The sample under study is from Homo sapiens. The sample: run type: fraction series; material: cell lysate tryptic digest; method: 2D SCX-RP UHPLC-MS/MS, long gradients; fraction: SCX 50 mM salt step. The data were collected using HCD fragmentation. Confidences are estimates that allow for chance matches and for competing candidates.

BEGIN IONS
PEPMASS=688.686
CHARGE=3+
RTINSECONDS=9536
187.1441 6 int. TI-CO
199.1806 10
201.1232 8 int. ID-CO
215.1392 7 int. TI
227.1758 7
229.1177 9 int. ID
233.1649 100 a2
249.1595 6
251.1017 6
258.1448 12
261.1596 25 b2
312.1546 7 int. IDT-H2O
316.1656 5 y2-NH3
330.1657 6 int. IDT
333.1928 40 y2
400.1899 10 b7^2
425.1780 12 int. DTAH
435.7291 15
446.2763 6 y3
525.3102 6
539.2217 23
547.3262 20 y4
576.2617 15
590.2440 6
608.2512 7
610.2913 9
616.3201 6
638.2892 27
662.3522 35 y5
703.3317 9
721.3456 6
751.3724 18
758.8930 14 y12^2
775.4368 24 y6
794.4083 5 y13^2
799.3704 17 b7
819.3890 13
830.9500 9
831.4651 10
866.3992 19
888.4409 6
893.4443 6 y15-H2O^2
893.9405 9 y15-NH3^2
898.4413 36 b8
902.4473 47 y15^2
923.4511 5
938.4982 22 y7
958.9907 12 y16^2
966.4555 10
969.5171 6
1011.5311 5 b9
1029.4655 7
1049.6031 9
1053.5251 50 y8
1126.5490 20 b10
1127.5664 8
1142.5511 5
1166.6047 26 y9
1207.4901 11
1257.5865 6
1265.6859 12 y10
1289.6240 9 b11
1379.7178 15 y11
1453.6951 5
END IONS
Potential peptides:
- FIDTAHNVIDYIDTIWK | secure, 99%
PTMs: none | Formula: C97H142N22O28 | Explained intensity: 66% | Cleavages seen: 14 of 16 | Measured neutral mass: 2063.036 Da | Residues whose order the peaks leave open: D3-T4, W16-K17